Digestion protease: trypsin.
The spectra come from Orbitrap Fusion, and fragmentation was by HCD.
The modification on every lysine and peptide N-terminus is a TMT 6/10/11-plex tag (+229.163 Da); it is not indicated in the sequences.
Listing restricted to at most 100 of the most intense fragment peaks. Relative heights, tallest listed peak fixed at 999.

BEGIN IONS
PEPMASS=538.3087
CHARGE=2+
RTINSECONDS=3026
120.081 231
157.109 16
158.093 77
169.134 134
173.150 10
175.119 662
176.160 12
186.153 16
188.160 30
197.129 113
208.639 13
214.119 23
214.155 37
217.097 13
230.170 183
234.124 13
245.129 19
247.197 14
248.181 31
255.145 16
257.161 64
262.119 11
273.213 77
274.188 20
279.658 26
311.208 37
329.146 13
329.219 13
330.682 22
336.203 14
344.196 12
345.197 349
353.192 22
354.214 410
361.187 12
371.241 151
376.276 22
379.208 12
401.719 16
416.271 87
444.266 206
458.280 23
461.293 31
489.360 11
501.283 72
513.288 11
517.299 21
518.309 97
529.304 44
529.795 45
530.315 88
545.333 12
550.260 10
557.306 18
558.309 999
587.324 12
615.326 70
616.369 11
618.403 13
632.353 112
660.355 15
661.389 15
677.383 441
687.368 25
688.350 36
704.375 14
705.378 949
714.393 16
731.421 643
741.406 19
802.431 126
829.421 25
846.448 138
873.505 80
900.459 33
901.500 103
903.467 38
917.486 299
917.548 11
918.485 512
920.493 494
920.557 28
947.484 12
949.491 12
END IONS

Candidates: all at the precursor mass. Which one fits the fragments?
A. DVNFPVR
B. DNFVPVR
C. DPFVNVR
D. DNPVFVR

Option A, DVNFPVR. The counts of b and y ions that match are 12 for A, 8 for B, 6 for C and 6 for D.

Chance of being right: 0.99
Peak annotations: 120.081 [immonium F]; 157.109 [y_1-H2O+]; 158.093 [y_1-NH3+]; 169.134 [internal-PV-CO]; 175.119 [y_1+]; 197.129 [internal-PV]; 214.119 [internal-VN]; 230.170 [cleaved tag]; 234.124 [internal-NF-CO]; 245.129 [internal-FP]; 257.161 [y_2-NH3+]; 262.119 [internal-NF]; 274.188 [y_2+]; 344.196 [internal-FPV]; 345.197 [b_1+]; 354.214 [y_3-NH3+]; 361.187 [internal-VNF]; 371.241 [y_3+]; 416.271 [a_2+]; 444.266 [b_2+]; 501.283 [y_4-NH3+]; 518.309 [y_4+]; 529.304 [p-H2O++]; 529.795 [p-NH3++]; 530.315 [a_3+]; 558.309 [b_3+]; 615.326 [y_5-NH3+]; 632.353 [y_5+]; 677.383 [a_4+]; 687.368 [b_4-H2O+]; 688.350 [b_4-NH3+]; 705.378 [b_4+]; 714.393 [y_6-NH3+]; 731.421 [y_6+]; 802.431 [b_5+]; 873.505 [a_6+]; 901.500 [b_6+]